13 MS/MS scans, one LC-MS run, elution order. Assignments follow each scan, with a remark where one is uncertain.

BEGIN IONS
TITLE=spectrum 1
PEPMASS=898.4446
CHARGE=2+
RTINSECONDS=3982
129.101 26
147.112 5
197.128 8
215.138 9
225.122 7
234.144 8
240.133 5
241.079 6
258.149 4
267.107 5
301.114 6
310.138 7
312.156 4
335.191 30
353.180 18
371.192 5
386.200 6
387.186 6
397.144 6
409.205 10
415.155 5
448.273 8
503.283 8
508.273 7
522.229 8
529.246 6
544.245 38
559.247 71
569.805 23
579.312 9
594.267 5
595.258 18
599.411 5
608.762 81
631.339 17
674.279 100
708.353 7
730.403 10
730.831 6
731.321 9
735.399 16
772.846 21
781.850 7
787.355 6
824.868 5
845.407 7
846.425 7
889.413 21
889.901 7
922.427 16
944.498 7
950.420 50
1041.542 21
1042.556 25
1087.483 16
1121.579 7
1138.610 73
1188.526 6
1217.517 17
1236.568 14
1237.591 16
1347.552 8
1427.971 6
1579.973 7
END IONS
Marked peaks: 147.112 = y1 +K, 503.283 = y4 +VQE, 631.339 = y5 +Q, 730.403 = y6 +V, 944.498 = y8 +DV, 1041.542 = y9 +P, 1138.610 = y10 +P, 569.805 = y10^2, 371.192 = b3 +EIQ, 129.101 = y1-H2O, 258.149 = y2-H2O, 386.200 = y3-H2O, 387.186 = y3-NH3, 1121.579 = y10-NH3, 225.122 = b2-H2O, 353.180 = b3-H2O, 215.138 = a2, 889.413 = prec-NH3^2, 301.114 = int. QGD, 310.138 = int. PPD, 409.205 = int. PPDV, 415.155 = int. QGDN, 508.273 = int. PPDVV
First choice: EIQGDNPPDVVQVQEK as its M+1 isotope
Confidence: fairly high, 85%
Alternative assignments: EIQGDN[Deamidated]PPDVVQVQEK [very low, 15%]
Either deamidation, or the instrument picked a heavier isotope.
Modifications: none

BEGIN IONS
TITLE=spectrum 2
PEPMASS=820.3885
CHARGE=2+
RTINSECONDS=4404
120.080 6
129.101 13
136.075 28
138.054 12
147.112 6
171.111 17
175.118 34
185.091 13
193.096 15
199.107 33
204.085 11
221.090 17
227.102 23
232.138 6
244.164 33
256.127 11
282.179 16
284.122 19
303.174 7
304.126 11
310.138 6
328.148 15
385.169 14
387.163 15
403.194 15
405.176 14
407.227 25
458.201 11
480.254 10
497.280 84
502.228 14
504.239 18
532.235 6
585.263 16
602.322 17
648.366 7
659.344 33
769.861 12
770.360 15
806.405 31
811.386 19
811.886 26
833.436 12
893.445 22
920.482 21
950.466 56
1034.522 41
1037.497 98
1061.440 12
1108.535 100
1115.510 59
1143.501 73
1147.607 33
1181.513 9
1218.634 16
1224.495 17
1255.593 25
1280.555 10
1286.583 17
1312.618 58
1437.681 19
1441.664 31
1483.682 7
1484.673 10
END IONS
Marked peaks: 175.118 = y1 +R, 232.138 = y2 +G, 303.174 = y3 +A, 602.322 = y6 +PTT, 659.344 = y7 +G, 806.405 = y8 +F, 893.445 = y9 +S, 950.466 = y10 +G, 1037.497 = y11 +S, 1108.535 = y12 +A, 1255.593 = y13 +F, 1312.618 = y14 +G, 1441.664 = y15 +E, 769.861 = y16^2 +P, 199.107 = b2 +TP, 328.148 = b3 +E, 385.169 = b4 +G, 532.235 = b5 +F, 310.138 = b3-H2O, 585.263 = b6-H2O, 171.111 = a2, 504.239 = a5, 811.386 = prec-H2O^2, 227.102 = int. PE, 256.127 = int. GPT, 284.122 = int. PEG, 403.194 = int. FGPT, 405.176 = int. EGFA, 502.228 = int. PEGFA, 120.080 = imm. F, 770.360 = y16^2+i, 811.886 = prec-H2O^2+i
First choice: TPEGFASGSFGPTTAGR
Confidence: medium, 75%

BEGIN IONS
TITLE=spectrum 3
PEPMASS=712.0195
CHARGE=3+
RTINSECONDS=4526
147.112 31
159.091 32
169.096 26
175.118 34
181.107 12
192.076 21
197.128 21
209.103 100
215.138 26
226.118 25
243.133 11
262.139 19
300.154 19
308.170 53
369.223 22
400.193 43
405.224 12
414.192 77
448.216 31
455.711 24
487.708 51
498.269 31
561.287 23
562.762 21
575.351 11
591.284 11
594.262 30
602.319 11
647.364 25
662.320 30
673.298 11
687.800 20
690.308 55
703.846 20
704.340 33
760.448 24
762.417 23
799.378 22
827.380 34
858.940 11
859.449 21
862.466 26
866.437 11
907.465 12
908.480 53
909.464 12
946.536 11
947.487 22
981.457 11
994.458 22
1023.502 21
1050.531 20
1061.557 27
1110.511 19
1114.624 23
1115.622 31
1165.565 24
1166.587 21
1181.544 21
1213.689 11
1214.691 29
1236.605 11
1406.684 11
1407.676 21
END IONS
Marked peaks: 147.112 = y1 +K, 647.364 = y6, 760.448 = y7 +I, 946.536 = y8 +W, 1061.557 = y9 +N[Deamidated], 561.287 = b4, 690.308 = b5 +E, 827.380 = b6 +H, 414.192 = b6^2, 487.708 = b7^2 +M[Oxidation], 687.800 = b10^2 +VN[Deamidated]W, 994.458 = b16^2, 673.298 = b5-NH3, 405.224 = a3, 662.320 = a5, 799.378 = a6, 159.091 = imm. W
First choice: RFEQEHM[Oxidation]VN[Deamidated]WITSNVVK
Confidence: fairly high, 90%
Modifications: oxidation on M7 and deamidation on N9

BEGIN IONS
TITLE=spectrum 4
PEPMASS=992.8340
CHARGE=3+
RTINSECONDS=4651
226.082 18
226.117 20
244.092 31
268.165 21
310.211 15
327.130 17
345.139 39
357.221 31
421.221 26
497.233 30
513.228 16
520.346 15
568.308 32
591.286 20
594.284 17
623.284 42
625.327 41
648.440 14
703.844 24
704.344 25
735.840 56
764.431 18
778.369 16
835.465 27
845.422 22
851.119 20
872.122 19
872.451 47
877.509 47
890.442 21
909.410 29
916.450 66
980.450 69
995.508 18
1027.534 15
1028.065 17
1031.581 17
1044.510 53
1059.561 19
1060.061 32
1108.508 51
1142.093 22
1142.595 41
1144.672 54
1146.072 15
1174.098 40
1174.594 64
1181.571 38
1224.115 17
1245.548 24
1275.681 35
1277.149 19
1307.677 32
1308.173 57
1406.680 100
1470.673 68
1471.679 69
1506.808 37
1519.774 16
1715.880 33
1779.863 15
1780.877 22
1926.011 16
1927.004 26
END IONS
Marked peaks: 421.221 = y3 +M[Oxidation]VR, 778.369 = y6 +IED, 909.410 = y7 +M, 980.450 = y8 +A, 1108.508 = y9 +Q, 1245.548 = y10 +H, 623.284 = y10^2, 1470.673 = y12 +PQ, 735.840 = y12^2, 1779.863 = y15 +PVL, 890.442 = y15^2, 995.508 = y17^2 +PL, 1059.561 = y18^2 +K, 1174.098 = y21^2 +GGD, 1307.677 = y24^2 +PAV, 1506.808 = b16, 357.221 = y3-CH4SO, 916.450 = y8-CH4SO, 1044.510 = y9-CH4SO, 1181.571 = y10-CH4SO, 591.286 = y10-CH4SO^2, 1406.680 = y12-CH4SO, 703.844 = y12-CH4SO^2, 1715.880 = y15-CH4SO, 1926.011 = y17-CH4SO, 1142.093 = y21-CH4SO^2, 244.092 = b3-H2O, 345.139 = b4-H2O, 513.228 = b6-H2O, 268.165 = int. PAV, 310.211 = int. LPV, 497.233 = int. PAVGGD, 520.346 = int. PLPVL, 704.344 = y12-CH4SO^2+i, 1060.061 = y18^2+i, 1142.595 = y21-CH4SO^2+i, 1174.594 = y21^2+i, 1308.173 = y24^2+i, 1471.679 = y12+i, 1780.877 = y15+i, 1927.004 = y17-CH4SO+i
First choice: SSSTPAVGGDKPLPVLPQHQAMIEDM[Oxidation]VR
Confidence: fairly high, 90%
Modifications: oxidation on M26
Specificity: one end was not made by the enzyme

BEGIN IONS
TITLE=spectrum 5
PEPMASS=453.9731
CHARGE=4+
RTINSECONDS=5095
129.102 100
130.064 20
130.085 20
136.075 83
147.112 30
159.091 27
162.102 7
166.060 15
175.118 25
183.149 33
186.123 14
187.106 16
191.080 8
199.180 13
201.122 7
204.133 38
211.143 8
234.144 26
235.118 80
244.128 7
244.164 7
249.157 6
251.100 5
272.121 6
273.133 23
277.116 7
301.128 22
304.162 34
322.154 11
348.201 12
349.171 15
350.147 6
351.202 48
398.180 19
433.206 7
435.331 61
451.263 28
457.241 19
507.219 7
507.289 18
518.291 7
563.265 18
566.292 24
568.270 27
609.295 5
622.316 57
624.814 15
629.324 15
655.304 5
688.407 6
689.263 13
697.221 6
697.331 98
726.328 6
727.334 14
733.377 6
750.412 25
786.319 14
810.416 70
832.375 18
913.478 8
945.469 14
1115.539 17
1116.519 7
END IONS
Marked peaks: 147.112 = y1 +K, 204.133 = y2 +G, 351.202 = y3 +F, 507.289 = y5 +GV, 622.316 = y6 +D, 750.412 = y7 +K, 913.478 = y8 +Y, 457.241 = y8^2, 1115.539 = y10 +SD, 211.143 = b2 +LP, 348.201 = b3 +H, 349.171 = b5^2 +YW, 129.102 = y1-H2O, 130.085 = y1-NH3, 186.123 = y2-H2O, 187.106 = y2-NH3, 733.377 = y7-NH3, 183.149 = a2, 272.121 = int. DGV, 304.162 = int. GVF, 398.180 = int. PHY, 786.319 = int. PHYWSD, 136.075 = imm. Y, 159.091 = imm. W
First choice: LPHYWSDYKDGVFGK as its M+1 isotope
Confidence: high, 99%
Modifications: none

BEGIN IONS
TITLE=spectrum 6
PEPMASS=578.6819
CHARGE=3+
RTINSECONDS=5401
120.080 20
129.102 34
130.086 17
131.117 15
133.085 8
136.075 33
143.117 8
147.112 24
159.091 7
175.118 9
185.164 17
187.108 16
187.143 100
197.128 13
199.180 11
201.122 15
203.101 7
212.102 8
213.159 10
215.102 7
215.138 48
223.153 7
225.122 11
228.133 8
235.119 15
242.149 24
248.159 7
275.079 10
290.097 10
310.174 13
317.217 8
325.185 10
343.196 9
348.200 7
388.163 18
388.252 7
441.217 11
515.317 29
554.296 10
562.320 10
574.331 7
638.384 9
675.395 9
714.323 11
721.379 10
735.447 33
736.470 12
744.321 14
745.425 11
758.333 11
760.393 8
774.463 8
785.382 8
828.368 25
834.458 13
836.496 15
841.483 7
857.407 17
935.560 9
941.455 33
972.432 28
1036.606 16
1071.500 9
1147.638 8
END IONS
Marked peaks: 147.112 = y1 +K, 388.252 = y3 +IQ, 735.447 = y6 +PHI, 836.496 = y7 +T, 935.560 = y8 +V, 1036.606 = y9 +T, 242.149 = b2 +IQ, 343.196 = b3 +T, 129.102 = y1-H2O, 130.086 = y1-NH3, 1147.638 = y10-NH3, 574.331 = y10-NH3^2, 225.122 = b2-NH3, 325.185 = b3-H2O
First choice: IQTLLQTVTPHIIQK as its M+1 isotope
Confidence: high, 99%
Modifications: none

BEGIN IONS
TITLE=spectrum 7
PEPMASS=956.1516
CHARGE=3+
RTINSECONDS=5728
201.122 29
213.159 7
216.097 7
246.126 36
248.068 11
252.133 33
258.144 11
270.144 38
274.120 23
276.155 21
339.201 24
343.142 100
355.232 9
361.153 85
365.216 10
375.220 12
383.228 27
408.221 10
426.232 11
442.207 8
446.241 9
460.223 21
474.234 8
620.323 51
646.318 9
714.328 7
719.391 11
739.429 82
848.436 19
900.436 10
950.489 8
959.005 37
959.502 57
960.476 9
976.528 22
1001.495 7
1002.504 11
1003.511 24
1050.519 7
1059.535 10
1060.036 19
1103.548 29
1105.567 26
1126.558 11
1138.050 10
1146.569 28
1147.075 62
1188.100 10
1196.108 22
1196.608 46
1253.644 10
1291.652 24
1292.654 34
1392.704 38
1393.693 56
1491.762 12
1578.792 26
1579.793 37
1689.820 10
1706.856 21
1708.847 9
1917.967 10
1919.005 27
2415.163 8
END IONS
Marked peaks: 276.155 = y2 +EK, 375.220 = y3 +V, 620.323 = y6 +GST, 719.391 = y7 +V, 848.436 = y8 +E, 976.528 = y9 +K, 1105.567 = y10 +E, 1291.652 = y11 +W, 646.318 = y11^2, 1392.704 = y12 +T, 1491.762 = y13 +V, 1578.792 = y14 +S, 1706.856 = y15 +Q, 959.005 = y17^2 +PI, 1002.504 = y18^2 +S, 1059.535 = y19^2 +N, 1146.569 = y21^2 +SS, 1196.108 = y22^2 +V, 201.122 = b2 +LS, 361.153 = b3 +C[Carbamidomethyl], 474.234 = b4 +I, 258.144 = y2-H2O, 959.502 = y9-NH3, 1689.820 = y15-NH3, 950.489 = y17-NH3^2, 1050.519 = y19-H2O^2, 1138.050 = y21-NH3^2, 343.142 = b3-H2O, 446.241 = a4, 213.159 = int. IV, 216.097 = int. QS, 246.126 = int. C[Carbamidomethyl]I-CO, 248.068 = int. SC[Carbamidomethyl], 274.120 = int. C[Carbamidomethyl]I, 339.201 = int. PIQ, 426.232 = int. SPIQ, 460.223 = int. SC[Carbamidomethyl]IV, 1060.036 = y19^2+i, 1147.075 = y21^2+i, 1196.608 = y22^2+i, 1292.654 = y11+i, 1579.793 = y14+i
First choice: LSC[Carbamidomethyl]IVSSNSPIQSVTWEKEVGSTVEK as its M+2 isotope
Confidence: medium, 75%
Alternative assignments: LSC[Carbamidomethyl]IVSSN[Deamidated]SPIQSVTWEKEVGSTVEK as its M+1 isotope [very low, 20%]
Either deamidation, or the instrument picked a heavier isotope.

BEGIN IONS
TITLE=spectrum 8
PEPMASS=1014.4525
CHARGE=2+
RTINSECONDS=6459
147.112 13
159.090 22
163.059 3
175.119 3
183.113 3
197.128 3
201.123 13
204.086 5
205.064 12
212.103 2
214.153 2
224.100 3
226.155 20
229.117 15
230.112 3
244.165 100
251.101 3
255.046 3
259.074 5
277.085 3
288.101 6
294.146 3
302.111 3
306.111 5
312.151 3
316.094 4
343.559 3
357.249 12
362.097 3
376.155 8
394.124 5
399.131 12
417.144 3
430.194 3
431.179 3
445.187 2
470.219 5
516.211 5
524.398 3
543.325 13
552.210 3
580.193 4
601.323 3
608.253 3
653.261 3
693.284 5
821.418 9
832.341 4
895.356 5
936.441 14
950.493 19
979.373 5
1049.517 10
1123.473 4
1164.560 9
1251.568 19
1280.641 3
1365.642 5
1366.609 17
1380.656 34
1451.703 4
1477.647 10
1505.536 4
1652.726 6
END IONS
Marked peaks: 147.112 = y1 +K, 244.165 = y2 +P, 357.249 = y3 +I, 543.325 = y4 +W, 821.418 = y6 +YD, 936.441 = y7 +D, 1049.517 = y8 +I, 1164.560 = y9 +D, 1251.568 = y10 +S, 1366.609 = y11 +N[Deamidated], 1652.726 = y14 +GTQ, 229.117 = b2 +VE, 376.155 = b3 +M[Oxidation], 979.373 = b9, 226.155 = y2-H2O, 1477.647 = y12-NH3, 312.151 = b3-CH4SO, 470.219 = b5-CH4SO, 516.211 = b5-H2O, 201.123 = a2, 205.064 = int. M[Oxidation]G, 212.103 = int. TQ-H2O, 230.112 = int. TQ, 259.074 = int. EM[Oxidation]-H2O, 277.085 = int. EM[Oxidation], 288.101 = int. M[Oxidation]GT-H2O, 302.111 = int. DW, 306.111 = int. M[Oxidation]GT, 394.124 = int. DYD, 159.090 = imm. W
First choice: VEM[Oxidation]GTQN[Deamidated]SDIDYDWIPK
Confidence: fairly high, 95%
Modifications: oxidation on M3 and deamidation on N7

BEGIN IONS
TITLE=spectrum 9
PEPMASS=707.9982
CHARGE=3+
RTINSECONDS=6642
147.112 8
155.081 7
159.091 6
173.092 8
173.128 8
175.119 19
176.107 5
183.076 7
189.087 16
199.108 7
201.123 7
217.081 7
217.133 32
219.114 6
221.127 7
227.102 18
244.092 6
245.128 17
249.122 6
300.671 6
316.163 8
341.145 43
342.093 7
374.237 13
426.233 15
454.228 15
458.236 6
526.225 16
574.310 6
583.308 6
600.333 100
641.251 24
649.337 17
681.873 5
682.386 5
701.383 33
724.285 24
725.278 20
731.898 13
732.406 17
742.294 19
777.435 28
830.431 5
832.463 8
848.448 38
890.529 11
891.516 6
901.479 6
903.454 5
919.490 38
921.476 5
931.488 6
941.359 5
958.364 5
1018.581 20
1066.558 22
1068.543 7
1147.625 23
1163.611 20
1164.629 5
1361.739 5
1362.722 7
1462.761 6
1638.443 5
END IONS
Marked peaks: 147.112 = y1 +K, 374.237 = y3 +NI, 600.333 = y5 +PE, 300.671 = y5^2, 701.383 = y6 +T, 848.448 = y7 +F, 919.490 = y8 +A, 1066.558 = y9 +F, 1163.611 = y10 +P, 217.081 = b2 +DT, 742.294 = b7, 958.364 = b9 +DT, 583.308 = y5-NH3, 830.431 = y7-H2O, 901.479 = y8-H2O, 724.285 = b7-H2O, 725.278 = b7-NH3, 941.359 = b9-NH3, 189.087 = a2, 199.108 = int. TP, 217.133 = int. PF-CO, 219.114 = int. FA, 221.127 = int. FT-CO, 227.102 = int. PE, 244.092 = int. EN, 245.128 = int. PF, 249.122 = int. FT, 316.163 = int. PFA, 341.145 = int. PEN, 454.228 = int. PENI, 526.225 = int. PENNA, 641.251 = int. PENNAD
First choice: DTPENNADTPFAFTPENIK as its M+1 isotope
Confidence: high, 99%
Modifications: none

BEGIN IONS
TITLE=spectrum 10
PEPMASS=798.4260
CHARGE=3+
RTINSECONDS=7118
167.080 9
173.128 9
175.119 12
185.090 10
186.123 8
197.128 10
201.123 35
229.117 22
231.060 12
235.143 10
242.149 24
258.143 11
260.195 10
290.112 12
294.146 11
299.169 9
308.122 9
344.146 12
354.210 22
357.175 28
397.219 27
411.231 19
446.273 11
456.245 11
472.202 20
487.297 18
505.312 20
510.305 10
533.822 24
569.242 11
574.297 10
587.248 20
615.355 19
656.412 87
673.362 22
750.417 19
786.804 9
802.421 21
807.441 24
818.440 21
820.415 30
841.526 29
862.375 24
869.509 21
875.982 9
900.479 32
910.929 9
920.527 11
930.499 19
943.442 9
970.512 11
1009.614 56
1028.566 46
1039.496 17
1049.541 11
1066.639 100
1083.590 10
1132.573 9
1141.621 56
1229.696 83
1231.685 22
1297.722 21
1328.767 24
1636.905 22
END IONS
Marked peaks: 260.195 = y2 +IK, 446.273 = y3 +W, 656.412 = y5 +PL, 841.526 = y7 +GK, 1009.614 = y9 +PA, 505.312 = y9^2, 1066.639 = y10 +G, 533.822 = y10^2, 1229.696 = y11 +Y, 615.355 = y11^2, 1328.767 = y12 +V, 818.440 = y15^2 +GSY, 930.499 = y17-NH3^2, 258.143 = int. LGS, 290.112 = int. GSY-H2O, 299.169 = int. QLG, 308.122 = int. GSY, 344.146 = int. N[Deamidated]DL, 354.210 = int. PAGK, 357.175 = int. DLQ, 397.219 = int. PLW, 472.202 = int. N[Deamidated]DLQ, 510.305 = int. PLWI
First choice: ATN[Deamidated]DLQLGSYVYGPAGKPLWIK as its M+1 isotope
Confidence: low, 40%
Alternative assignments: ATNDLQLGSYVYGPAGKPLWIK as its M+2 isotope [very low, 30%]; ATNDLQ[Deamidated]LGSYVYGPAGKPLWIK as its M+1 isotope [very low, 10%]; ATNDLQLGSYVYGPAGKPLWLK as its M+2 isotope [very low, 5%]

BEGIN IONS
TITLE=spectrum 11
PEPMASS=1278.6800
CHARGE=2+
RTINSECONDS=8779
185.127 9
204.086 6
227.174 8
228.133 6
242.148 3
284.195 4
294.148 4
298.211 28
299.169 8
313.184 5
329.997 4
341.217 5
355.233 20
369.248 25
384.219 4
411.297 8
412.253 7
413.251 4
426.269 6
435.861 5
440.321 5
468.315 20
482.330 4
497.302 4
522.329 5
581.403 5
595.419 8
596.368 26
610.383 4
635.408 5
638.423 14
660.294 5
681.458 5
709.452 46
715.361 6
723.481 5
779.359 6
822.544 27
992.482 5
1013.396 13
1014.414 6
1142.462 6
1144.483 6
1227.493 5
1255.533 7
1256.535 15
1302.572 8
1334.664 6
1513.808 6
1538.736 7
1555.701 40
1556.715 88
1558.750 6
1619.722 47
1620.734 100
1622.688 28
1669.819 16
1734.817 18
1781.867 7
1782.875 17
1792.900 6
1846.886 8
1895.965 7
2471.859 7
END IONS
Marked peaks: 294.148 = y2 +M[Oxidation]K, 779.359 = y7, 1619.722 = y15, 185.127 = b2 +AL, 298.211 = b3 +L, 369.248 = b4 +A, 468.315 = b5 +V, 596.368 = b6 +Q, 709.452 = b7 +I, 822.544 = b8 +L, 715.361 = y7-CH4SO, 1302.572 = y12-CH4SO, 440.321 = a5, 681.458 = a7, 284.195 = int. LAV, 299.169 = int. AVQ, 341.217 = int. VQI, 355.233 = int. QIL, 412.253 = int. LAVQ, 1620.734 = y15+i
First choice: ALLAVQILLPGVSSSYYGDEIAM[Oxidation]K as its M+2 isotope
Confidence: fairly high, 90%
Modifications: oxidation on M23

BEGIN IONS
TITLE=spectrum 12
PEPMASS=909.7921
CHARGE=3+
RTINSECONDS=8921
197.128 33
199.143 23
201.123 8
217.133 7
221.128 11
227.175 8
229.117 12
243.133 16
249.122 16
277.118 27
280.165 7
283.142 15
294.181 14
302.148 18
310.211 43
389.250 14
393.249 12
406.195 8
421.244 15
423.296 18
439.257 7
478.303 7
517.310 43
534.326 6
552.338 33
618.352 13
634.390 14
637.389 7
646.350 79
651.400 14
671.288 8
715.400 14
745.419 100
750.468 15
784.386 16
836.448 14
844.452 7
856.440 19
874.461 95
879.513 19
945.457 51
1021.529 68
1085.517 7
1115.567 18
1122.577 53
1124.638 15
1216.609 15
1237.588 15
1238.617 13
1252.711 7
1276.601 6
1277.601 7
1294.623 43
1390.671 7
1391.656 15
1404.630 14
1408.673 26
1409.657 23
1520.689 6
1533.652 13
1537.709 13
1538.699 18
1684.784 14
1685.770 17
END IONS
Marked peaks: 389.250 = y3 +TLR, 517.310 = y4 +Q, 646.350 = y5 +E, 745.419 = y6 +V, 874.461 = y7 +E, 1021.529 = y8 +F, 1122.577 = y9 +T, 1294.623 = y11 +GD, 1408.673 = y12 +N, 1537.709 = y13 +E, 1684.784 = y14 +F, 199.143 = b2 +VV, 637.389 = b6, 750.468 = b7 +L, 879.513 = b8 +E, 1277.601 = y11-NH3, 1520.689 = y13-NH3, 197.128 = int. PV, 201.123 = int. VE-CO, 221.128 = int. TF-CO, 227.175 = int. LL, 229.117 = int. VE, 243.133 = int. LE, 249.122 = int. TF, 277.118 = int. FE, 310.211 = int. PVL, 406.195 = int. LEY, 423.296 = int. PVLL, 439.257 = int. EPVL, 552.338 = int. PVLLE, 715.400 = int. PVLLEY, 1538.699 = y13+i
First choice: VVEPVLLEYFENGDTFEVEQTLR as its M+1 isotope
Confidence: fairly high, 90%
Alternative assignments: VVEPVLLEYFEN[Deamidated]GDTFEVEQTLR [very low, 5%]
Either deamidation, or the instrument picked a heavier isotope.
Modifications: none

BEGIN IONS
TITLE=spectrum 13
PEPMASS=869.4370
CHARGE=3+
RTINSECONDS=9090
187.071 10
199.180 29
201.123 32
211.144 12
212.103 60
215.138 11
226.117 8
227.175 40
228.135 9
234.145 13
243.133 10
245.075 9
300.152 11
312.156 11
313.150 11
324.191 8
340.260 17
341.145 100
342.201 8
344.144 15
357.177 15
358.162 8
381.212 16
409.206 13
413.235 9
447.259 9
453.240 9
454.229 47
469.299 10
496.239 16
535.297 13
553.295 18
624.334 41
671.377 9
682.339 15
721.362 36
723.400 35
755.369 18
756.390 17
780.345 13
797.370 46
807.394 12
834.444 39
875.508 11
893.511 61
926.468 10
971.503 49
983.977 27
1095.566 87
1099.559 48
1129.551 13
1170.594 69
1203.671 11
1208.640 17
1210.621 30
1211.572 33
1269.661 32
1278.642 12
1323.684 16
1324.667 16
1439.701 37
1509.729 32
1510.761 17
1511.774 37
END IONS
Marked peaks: 234.145 = y2 +SK, 381.212 = y3 +F, 496.239 = y4 +D, 624.334 = y5 +K, 723.400 = y6 +V, 893.511 = y8 +GI, 447.259 = y8^2, 1095.566 = y10 +SD, 1208.640 = y11 +I, 1323.684 = y12 +D, 1509.729 = y14 +AD, 755.369 = y14^2, 875.508 = y8-H2O, 300.152 = int. DIA, 324.191 = int. EIV-H2O, 341.145 = int. PNE, 342.201 = int. EIV, 344.144 = int. VED, 357.177 = int. NEI, 358.162 = int. EDI, 454.229 = int. PNEI, 553.295 = int. PNEIV, 682.339 = int. PNEIVE
First choice: SVPNEIVEDIADDISDGIVKDFSK as its M+1 isotope
Confidence: fairly high, 85%
Modifications: none

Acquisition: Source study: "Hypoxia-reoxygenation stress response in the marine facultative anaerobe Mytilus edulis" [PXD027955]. In terms of species, the sample is from Mytilus edulis. Sample conditions: material: digestive gland mitochondria; extract: phosphoprotein enrichment; treatment: hypoxia-reoxygenation (10 min anoxia, 15 min reoxygenation). The proteins underwent trypsin digestion. These spectra were measured on Q Exactive.